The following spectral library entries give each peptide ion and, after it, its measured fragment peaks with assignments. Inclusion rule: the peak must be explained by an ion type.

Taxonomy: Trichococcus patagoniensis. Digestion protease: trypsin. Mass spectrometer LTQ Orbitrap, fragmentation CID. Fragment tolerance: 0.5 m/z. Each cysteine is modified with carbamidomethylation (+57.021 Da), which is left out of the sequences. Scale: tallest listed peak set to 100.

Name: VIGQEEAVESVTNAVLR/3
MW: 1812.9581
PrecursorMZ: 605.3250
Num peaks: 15
337.29 14 y6(2+)
387.23 35 y3
458.43 40 y4
494.97 27 y9(2+)
562.14 100 b11-18(2+)
571.14 56 b11(2+) or y11-18(2+)
639.44 10 b6-17
673.56 44 y6
714.38 88 b14(2+)
754.59 20 y7-18
763.59 57 b15(2+)
772.64 11 y7
792.41 11 y15-18(2+)
801.50 22 y15(2+)
1287.60 15 y12
P(correct): 0.90

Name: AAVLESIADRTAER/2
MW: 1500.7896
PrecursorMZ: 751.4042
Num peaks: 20
476.24 36 y4
509.98 53 y9(2+)
574.26 5 y10(2+)
614.33 12 y5-18
615.23 24 y5-17
632.31 100 y5
633.38 20 y5 isotope
742.72 78 p-18(2+)
801.35 25 y7-17
802.48 7 y7-17 isotope
870.22 11 b9
1000.67 8 y9-18
1001.41 26 y9-17
1026.36 19 b10
1130.46 22 y10-17
1131.44 7 y10-17 isotope
1198.79 15 b12
1243.50 15 y11-17
1327.44 59 b13
1328.59 34 b13 isotope
P(correct): 0.99

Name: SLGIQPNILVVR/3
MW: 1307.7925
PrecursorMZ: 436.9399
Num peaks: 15
172.84 20 a2
174.91 17 y1
243.72 34 y4(2+)
274.00 35 y2
355.62 21 b7(2+)
370.89 23 b4
373.14 100 y3
405.64 99 y7(2+)
468.64 62 b9(2+)
469.70 85 y8(2+)
486.15 72 y4
498.95 83 b5
554.59 72 y10(2+)
710.12 66 b7
823.09 63 b8
P(correct): 0.99

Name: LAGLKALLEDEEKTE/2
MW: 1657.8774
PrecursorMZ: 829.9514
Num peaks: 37
326.96 11 a4
354.91 5 b4
377.06 5 y3
506.05 16 y4
554.32 25 b6
617.12 7 y5-18
635.23 19 y5
649.39 7 b7-18
652.62 7 y11(2+)
667.33 25 b7
668.32 7 b7 isotope
705.88 14 b13(2+)
738.01 33 y13(2+)
750.16 17 y6
756.56 100 b14(2+)
780.48 49 b8
820.92 48 p-18(2+)
879.35 16 y7
909.37 41 b9
910.30 4 b9 isotope
992.26 49 y8
993.32 8 y8 isotope
1024.34 44 b10
1025.48 14 b10 isotope
1105.45 24 y9
1106.38 5 y9 isotope
1153.63 14 b11
1154.66 12 b11 isotope
1176.26 48 y10
1177.43 20 y10 isotope
1282.41 86 b12
1283.46 44 b12 isotope
1286.45 4 y11-18
1304.45 27 y11
1305.26 7 y11 isotope
1410.55 16 b13
1411.51 15 b13 isotope
P(correct): 0.99